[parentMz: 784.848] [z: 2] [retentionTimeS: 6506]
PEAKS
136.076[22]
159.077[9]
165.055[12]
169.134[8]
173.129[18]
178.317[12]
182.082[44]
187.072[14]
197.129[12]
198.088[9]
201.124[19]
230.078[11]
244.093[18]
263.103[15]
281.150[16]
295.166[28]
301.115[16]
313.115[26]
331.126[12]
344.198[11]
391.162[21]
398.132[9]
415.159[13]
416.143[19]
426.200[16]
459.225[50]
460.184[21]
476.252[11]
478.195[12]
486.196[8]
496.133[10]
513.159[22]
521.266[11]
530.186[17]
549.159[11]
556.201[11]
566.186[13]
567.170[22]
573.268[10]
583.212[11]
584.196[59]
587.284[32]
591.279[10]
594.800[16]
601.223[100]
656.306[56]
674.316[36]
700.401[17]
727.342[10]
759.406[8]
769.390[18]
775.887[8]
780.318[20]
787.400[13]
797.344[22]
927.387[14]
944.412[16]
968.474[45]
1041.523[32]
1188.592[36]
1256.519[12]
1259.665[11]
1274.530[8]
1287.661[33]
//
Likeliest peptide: DANDNAPVFN[+0.9840]QSLY
P(correct): 85%
Not ruled out: DANDNAPVFNQ[+0.9840]SLY - 10%
Same sequence; the site is what is uncertain.
Molecular formula: C68H97N17O26 | Theoretical neutral mass: 1567.6791 Da | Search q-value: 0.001 | Source protein: Protocadherin gamma-C3 (PCDHGC3, Q9UN70) | Residues: 236-249 | Measured neutral mass: 1567.681 Da
Annotated peaks for the leading candidate: 182.082 -> y1, 295.166 -> y2, 968.474 -> y8, 187.072 -> b2, 301.115 -> b3, 416.143 -> b4, 530.186 -> b5, 601.223 -> b6, 797.344 -> b8, 944.412 -> b9, 1274.530 -> b12, 398.132 -> b4-H2O, 513.159 -> b5-NH3, 583.212 -> b6-H2O, 584.196 -> b6-NH3, 780.318 -> b8-NH3, 927.387 -> b9-NH3, 1256.519 -> b12-H2O, 159.077 -> a2, 313.115 -> int(N[+0.9840]QS-H2O), 331.126 -> int(N[+0.9840]QS), 344.198 -> int(PVF), 391.162 -> int(FN[+0.9840]Q), 415.159 -> int(ANDN), 459.225 -> int(PVFN[+0.9840]), 478.195 -> int(FN[+0.9840]QS), 587.284 -> int(PVFN[+0.9840]Q), 674.316 -> int(PVFN[+0.9840]QS), 136.076 -> imm Y

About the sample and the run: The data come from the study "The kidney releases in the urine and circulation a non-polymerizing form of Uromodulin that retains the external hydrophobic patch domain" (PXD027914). Sample: Homo sapiens. The sample: method: Orbitrap Fusion Lumos, chymotrypsin digest, EThcD. Digest: chymotrypsin. The data were collected using HCD fragmentation.